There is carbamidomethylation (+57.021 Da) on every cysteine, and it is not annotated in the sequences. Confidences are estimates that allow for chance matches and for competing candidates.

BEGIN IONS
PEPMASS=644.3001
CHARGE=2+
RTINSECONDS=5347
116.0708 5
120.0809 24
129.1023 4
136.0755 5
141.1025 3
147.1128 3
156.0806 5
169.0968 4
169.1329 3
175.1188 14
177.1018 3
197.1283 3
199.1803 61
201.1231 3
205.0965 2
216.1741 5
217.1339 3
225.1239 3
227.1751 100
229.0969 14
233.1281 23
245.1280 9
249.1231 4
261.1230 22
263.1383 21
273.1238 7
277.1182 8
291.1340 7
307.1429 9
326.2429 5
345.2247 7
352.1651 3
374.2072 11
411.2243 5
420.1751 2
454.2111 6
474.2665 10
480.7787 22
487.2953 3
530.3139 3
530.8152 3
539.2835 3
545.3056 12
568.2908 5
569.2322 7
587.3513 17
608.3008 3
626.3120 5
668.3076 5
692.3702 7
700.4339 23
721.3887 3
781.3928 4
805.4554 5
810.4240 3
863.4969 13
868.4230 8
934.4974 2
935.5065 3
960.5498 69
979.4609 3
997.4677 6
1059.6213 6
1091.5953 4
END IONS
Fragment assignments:
m/z 147.1128: y1 +K
m/z 307.1429: y2 +C
m/z 454.2111: y3 +F
m/z 569.2322: y4 +D
m/z 668.3076: y5 +V
m/z 781.3928: y6 +L
m/z 868.4230: y7 +S
m/z 997.4677: y8 +E
m/z 291.1340: b2 +[+42.0106]-TF
m/z 420.1751: b3 +E
m/z 129.1023: y1-H2O
m/z 979.4609: y8-H2O
m/z 273.1238: b2-H2O
m/z 116.0708: a1
m/z 263.1383: a2
m/z 120.0809: imm(F)
Peptide: [+42.0106]-TFESLVDFCK
Assignment confidence: moderate

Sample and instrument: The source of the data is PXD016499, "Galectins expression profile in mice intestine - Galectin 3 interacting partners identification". The biological material was derived from Mus musculus. The sample: strain: C57BL/6; material: jejunum enterocytes. Proteins were digested with trypsin. Fragment ions were generated by HCD.